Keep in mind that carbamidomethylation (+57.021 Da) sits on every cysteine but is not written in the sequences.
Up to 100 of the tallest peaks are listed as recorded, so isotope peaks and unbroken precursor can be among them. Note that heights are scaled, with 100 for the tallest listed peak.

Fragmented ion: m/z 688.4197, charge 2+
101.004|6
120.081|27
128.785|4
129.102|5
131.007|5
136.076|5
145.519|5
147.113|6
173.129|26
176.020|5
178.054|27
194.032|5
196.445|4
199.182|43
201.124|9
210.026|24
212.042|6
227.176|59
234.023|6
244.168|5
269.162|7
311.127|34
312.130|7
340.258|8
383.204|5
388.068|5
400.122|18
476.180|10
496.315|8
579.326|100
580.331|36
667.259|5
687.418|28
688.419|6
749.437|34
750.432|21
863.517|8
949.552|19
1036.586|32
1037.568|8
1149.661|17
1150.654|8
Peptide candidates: {"LLLSSLGIPVNHL": 0.99}
PTMs: none
Formula: C64H110N16O17
Calculated monoisotopic mass: 1374.8235 Da
Precursor error: +1.0 ppm
Protein's organism: Homo sapiens
Order taken from the database: S5-L6, G7-I8, P9-V10, H12-L13
Matched peaks: y5 at 579.33; b2 at 227.18; a2 at 199.18; y5 13C at 580.33; y7 at 749.44; y10 at 1036.59; int. LS-28 at 173.13; y9 at 949.55; y11 at 1149.66; int. LS at 201.12; b5-18 at 496.32; y11 13C at 1150.65; b3 at 340.26; y2 at 269.16; precursor^2 at 688.42; y3 at 383.20

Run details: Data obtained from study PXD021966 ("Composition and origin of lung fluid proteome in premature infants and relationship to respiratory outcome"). The sample originates from Homo sapiens. Conditions of this sample: material: tracheal aspirate; clinical group: intubated premature infant with lung injury. Proteins were cut into peptides with trypsin. The instrument in this experiment was Q Exactive; ions were fragmented by HCD.